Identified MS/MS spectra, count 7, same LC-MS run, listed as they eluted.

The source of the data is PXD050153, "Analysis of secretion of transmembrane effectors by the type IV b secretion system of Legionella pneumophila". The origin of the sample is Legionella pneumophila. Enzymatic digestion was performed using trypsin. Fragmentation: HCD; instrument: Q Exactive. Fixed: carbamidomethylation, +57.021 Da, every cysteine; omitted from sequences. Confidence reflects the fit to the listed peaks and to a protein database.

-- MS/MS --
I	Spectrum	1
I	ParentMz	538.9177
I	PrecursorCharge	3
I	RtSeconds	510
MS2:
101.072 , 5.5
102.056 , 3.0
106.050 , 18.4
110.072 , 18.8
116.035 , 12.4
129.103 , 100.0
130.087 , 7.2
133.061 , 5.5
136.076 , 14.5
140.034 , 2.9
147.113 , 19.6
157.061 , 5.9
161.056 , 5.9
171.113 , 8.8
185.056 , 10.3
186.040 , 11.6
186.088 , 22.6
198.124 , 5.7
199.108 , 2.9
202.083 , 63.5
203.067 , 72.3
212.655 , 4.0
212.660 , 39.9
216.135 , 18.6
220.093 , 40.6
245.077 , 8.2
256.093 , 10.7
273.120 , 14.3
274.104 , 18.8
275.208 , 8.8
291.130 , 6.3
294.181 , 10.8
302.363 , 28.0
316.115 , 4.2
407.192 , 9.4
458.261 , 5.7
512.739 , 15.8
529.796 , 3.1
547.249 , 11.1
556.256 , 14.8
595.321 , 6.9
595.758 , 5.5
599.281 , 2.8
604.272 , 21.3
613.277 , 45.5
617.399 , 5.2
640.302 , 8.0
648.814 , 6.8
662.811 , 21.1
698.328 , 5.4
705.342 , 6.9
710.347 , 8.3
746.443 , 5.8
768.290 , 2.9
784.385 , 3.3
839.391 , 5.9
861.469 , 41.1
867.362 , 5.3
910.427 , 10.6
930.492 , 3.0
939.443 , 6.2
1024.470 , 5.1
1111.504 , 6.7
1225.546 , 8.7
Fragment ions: 106.050 [y1], 220.093 [y2], 291.130 [y3], 216.135 [b2], 458.261 [b4], 595.321 [b5], 710.347 [b6], 839.391 [b7], 910.427 [b8], 1024.470 [b9], 512.739 [b9²⁺], 1111.504 [b10], 556.256 [b10²⁺], 1225.546 [b11], 613.277 [b11²⁺], 662.811 [b12²⁺], 698.328 [b13²⁺], 202.083 [y2-H2O], 203.067 [y2-NH3], 273.120 [y3-H2O], 274.104 [y3-NH3], 198.124 [b2-H2O], 199.108 [b2-NH3], 547.249 [b10-H2O²⁺], 604.272 [b11-H2O²⁺], 171.113 [int. VA], 186.088 [int. AN], 245.077 [int. DE], 316.115 [int. DEA], 102.056 [imm(E)], 110.072 [imm(H)]
Top candidate: KSEIHDEANSNVANS (0.99)
Formula: C64H103N21O28
Bond coverage: 12 of 14

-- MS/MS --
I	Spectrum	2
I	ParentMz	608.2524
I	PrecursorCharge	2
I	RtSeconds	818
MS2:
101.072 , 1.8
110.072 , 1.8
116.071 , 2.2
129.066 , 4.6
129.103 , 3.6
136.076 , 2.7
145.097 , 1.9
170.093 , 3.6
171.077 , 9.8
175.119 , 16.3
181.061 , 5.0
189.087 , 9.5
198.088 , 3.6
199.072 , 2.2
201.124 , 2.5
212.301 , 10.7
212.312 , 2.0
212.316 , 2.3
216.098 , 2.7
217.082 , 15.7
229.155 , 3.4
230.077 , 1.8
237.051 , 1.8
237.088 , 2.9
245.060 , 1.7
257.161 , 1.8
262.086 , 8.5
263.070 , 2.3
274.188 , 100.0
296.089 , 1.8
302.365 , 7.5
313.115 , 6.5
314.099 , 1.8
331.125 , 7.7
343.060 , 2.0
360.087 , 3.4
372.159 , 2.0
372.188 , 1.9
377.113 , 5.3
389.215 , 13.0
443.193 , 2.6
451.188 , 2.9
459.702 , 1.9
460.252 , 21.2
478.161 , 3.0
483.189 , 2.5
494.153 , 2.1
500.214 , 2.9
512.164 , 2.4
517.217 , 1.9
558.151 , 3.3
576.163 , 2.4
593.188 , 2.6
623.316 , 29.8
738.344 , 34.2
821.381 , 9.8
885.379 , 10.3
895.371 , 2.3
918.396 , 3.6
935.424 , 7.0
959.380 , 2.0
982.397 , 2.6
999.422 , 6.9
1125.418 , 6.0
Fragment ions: 175.119 [y1], 274.188 [y2], 389.215 [y3], 460.252 [y4], 623.316 [y5], 738.344 [y6], 885.379 [y7], 443.193 [y7²⁺], 999.422 [y8], 500.214 [y8²⁺], 217.082 [b2], 331.125 [b3], 478.161 [b4], 593.188 [b5], 257.161 [y2-NH3], 372.188 [y3-NH3], 821.381 [y7-CH4SO], 935.424 [y8-CH4SO], 982.397 [y8-NH3], 199.072 [b2-H2O], 313.115 [b3-H2O], 314.099 [b3-NH3], 576.163 [b5-NH3], 189.087 [a2], 230.077 [int. DN], 262.086 [int. NM[Oxidation]], 263.070 [int. M[Oxidation]D], 377.113 [int. DNM[Oxidation]], 136.076 [imm(Y)]
Top candidate: TDNM[Oxidation]DYADVR (0.99)
Formula: C48H74N14O21S
Bond coverage: 8 of 9

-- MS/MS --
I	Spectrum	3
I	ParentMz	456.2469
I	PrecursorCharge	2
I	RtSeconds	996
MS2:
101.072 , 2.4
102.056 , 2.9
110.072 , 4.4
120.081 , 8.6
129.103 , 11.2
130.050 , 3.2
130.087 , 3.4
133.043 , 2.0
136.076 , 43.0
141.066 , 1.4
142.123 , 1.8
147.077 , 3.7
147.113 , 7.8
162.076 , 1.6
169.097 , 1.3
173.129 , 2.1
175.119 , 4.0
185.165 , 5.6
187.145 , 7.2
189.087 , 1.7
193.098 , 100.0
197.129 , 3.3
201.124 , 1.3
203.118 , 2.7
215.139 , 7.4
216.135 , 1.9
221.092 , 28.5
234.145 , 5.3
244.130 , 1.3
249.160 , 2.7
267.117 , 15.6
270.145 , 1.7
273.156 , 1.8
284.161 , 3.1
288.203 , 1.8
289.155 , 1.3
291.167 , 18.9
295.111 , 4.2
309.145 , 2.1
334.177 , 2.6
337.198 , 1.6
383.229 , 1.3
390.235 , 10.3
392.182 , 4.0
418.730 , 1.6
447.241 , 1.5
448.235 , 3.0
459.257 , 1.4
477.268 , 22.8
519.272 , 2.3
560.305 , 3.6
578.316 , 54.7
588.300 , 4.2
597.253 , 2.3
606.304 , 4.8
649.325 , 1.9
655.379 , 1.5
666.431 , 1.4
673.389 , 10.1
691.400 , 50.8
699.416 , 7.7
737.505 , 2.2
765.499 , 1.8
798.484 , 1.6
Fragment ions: 147.113 [y1], 234.145 [y2], 291.167 [y3], 390.235 [y4], 477.268 [y5], 578.316 [y6], 691.400 [y7], 221.092 [b2], 334.177 [b3], 129.103 [y1-H2O], 130.087 [y1-NH3], 216.135 [y2-H2O], 273.156 [y3-H2O], 459.257 [y5-H2O], 560.305 [y6-H2O], 673.389 [y7-H2O], 337.198 [y7-H2O²⁺], 418.730 [y8-H2O²⁺], 193.098 [a2], 447.241 [precursor-H2O²⁺], 187.145 [int. LT-CO], 189.087 [int. TS], 197.129 [int. LT-H2O], 215.139 [int. LT], 244.130 [int. SVG], 136.076 [imm(Y)]
Top candidate: GYLTSVGSK (0.99)
Formula: C40H66N10O14
Bond coverage: 7 of 8

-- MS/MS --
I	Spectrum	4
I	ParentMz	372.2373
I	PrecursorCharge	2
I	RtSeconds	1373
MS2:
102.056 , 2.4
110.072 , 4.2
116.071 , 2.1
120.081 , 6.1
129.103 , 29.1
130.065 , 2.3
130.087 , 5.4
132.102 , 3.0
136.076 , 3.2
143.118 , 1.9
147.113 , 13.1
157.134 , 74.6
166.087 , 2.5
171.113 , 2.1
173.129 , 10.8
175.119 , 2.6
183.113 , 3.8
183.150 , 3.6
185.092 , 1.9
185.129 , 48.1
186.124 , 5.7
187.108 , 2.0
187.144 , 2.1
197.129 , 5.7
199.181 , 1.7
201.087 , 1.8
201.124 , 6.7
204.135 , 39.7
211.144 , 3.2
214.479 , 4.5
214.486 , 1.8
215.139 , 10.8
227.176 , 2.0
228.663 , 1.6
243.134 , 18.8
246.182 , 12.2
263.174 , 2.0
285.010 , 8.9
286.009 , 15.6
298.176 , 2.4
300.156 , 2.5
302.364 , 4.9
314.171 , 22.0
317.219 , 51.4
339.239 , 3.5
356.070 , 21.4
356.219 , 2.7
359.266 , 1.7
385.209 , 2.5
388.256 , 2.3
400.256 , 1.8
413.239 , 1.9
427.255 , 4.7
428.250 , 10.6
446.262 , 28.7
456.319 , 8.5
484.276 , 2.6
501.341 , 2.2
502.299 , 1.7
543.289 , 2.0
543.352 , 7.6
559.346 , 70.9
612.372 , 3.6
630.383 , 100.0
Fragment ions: 147.113 [y1], 204.135 [y2], 317.219 [y3], 446.262 [y4], 559.346 [y5], 630.383 [y6], 185.129 [b2], 427.255 [b4], 129.103 [y1-H2O], 130.087 [y1-NH3], 186.124 [y2-H2O], 187.108 [y2-NH3], 428.250 [y4-H2O], 612.372 [y6-H2O], 157.134 [a2], 143.118 [int. LG-CO], 171.113 [int. LG], 215.139 [int. IE-CO], 243.134 [int. IE], 300.156 [int. ELG], 314.171 [int. AIE], 356.219 [int. IEL], 413.239 [int. IELG], 102.056 [imm(E)]
Top candidate: IAIELGK (0.90)
Formula: C34H62N8O10
Bond coverage: 6 of 6

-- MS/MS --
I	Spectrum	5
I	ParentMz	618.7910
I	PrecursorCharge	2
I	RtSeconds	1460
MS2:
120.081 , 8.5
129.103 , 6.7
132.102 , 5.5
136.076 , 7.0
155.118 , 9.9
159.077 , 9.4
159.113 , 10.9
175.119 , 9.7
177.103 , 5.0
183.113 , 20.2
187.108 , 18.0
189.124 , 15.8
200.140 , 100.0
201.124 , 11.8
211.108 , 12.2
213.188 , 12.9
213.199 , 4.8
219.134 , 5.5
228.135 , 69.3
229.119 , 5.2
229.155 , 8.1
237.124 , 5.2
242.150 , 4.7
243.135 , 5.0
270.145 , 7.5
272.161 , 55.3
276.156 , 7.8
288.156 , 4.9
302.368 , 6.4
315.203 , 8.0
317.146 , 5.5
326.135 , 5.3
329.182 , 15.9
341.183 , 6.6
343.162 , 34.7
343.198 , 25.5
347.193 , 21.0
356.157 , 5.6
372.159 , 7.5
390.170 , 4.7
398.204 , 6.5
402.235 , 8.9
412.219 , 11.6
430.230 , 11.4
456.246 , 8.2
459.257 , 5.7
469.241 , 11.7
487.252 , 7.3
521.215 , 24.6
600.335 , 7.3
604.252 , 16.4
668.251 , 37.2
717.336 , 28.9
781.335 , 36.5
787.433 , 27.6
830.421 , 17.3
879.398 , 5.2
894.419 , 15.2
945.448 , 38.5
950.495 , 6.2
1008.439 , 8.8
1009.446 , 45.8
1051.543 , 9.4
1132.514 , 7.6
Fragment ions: 175.119 [y1], 521.215 [y4], 668.251 [y5], 781.335 [y6], 894.419 [y7], 1009.446 [y8], 228.135 [b2], 343.162 [b3], 456.246 [b4], 604.252 [y5-CH4SO], 717.336 [y6-CH4SO], 830.421 [y7-CH4SO], 945.448 [y8-CH4SO], 211.108 [b2-NH3], 326.135 [b3-NH3], 200.140 [a2]
Top candidate: NLDIIM[Oxidation]GCER (0.99)
Formula: C49H85N15O18S2
Bond coverage: 6 of 9

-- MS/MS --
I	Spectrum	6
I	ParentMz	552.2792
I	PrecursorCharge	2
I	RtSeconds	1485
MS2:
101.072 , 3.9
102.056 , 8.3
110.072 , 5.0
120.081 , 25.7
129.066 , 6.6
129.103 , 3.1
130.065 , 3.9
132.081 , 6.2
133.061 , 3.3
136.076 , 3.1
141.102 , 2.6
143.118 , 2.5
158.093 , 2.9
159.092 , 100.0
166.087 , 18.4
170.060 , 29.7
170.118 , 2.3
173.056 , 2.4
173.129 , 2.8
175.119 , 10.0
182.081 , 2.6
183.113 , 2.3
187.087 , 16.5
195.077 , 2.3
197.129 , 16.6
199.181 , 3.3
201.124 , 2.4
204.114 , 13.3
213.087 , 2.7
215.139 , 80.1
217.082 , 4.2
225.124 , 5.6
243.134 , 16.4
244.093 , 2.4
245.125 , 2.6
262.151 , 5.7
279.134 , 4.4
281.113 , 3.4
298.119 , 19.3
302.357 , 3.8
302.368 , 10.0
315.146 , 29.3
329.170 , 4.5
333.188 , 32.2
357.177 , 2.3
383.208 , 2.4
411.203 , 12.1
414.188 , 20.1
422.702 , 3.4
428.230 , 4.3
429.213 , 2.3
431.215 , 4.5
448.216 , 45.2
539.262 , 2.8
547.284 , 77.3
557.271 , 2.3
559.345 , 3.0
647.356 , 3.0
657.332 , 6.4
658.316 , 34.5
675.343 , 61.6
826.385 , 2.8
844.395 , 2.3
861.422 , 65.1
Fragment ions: 175.119 [y1], 262.151 [y2], 333.188 [y3], 448.216 [y4], 547.284 [y5], 675.343 [y6], 861.422 [y7], 431.215 [y7²⁺], 243.134 [b2], 429.213 [b3], 557.271 [b4], 158.093 [y1-NH3], 245.125 [y2-NH3], 657.332 [y6-H2O], 658.316 [y6-NH3], 329.170 [y6-H2O²⁺], 844.395 [y7-NH3], 422.702 [y7-NH3²⁺], 225.124 [b2-H2O], 411.203 [b3-H2O], 539.262 [b4-H2O], 102.056 [a1], 215.139 [a2], 315.146 [int. WQ], 428.230 [int. IWQ], 101.072 [imm(Q)], 159.092 [imm(W)]
Top candidate: EIWQVDASR (0.99)
Formula: C48H74N14O16
Bond coverage: 7 of 8

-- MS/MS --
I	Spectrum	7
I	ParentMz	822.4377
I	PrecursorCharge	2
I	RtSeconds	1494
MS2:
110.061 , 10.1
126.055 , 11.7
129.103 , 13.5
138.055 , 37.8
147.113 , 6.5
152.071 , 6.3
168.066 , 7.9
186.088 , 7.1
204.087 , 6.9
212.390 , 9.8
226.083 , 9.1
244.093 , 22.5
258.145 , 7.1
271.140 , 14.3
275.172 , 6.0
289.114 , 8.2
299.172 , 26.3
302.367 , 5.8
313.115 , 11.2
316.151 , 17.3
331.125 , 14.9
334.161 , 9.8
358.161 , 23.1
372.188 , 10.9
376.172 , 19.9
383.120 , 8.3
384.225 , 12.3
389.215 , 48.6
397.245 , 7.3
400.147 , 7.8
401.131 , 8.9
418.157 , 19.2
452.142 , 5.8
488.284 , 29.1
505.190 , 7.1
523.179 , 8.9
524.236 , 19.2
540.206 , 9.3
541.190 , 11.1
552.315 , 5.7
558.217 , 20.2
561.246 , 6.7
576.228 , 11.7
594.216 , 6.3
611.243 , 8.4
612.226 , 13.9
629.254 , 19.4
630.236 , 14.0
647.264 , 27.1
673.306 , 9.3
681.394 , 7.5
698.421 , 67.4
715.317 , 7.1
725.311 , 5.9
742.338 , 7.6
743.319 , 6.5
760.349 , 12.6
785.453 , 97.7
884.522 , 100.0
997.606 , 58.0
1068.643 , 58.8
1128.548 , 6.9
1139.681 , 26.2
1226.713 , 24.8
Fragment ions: 147.113 [y1], 275.172 [y2], 389.215 [y3], 488.284 [y4], 698.421 [y6], 785.453 [y7], 884.522 [y8], 997.606 [y9], 1068.643 [y10], 1139.681 [y11], 1226.713 [y12], 289.114 [b3], 418.157 [b4], 505.190 [b5], 576.228 [b6], 647.264 [b7], 760.349 [b8], 129.103 [y1-H2O], 258.145 [y2-NH3], 372.188 [y3-NH3], 681.394 [y6-NH3], 400.147 [b4-H2O], 401.131 [b4-NH3], 558.217 [b6-H2O], 629.254 [b7-H2O], 630.236 [b7-NH3], 742.338 [b8-H2O], 743.319 [b8-NH3], 226.083 [int. NE-H2O], 244.093 [int. NE], 313.115 [int. SNE-H2O], 331.125 [int. SNE], 397.245 [int. IVSP], 552.315 [int. PIVNQ]
Top candidate: SSNESAAIVSPIVNQK (0.99)
Formula: C69H118N20O26
Bond coverage: 12 of 15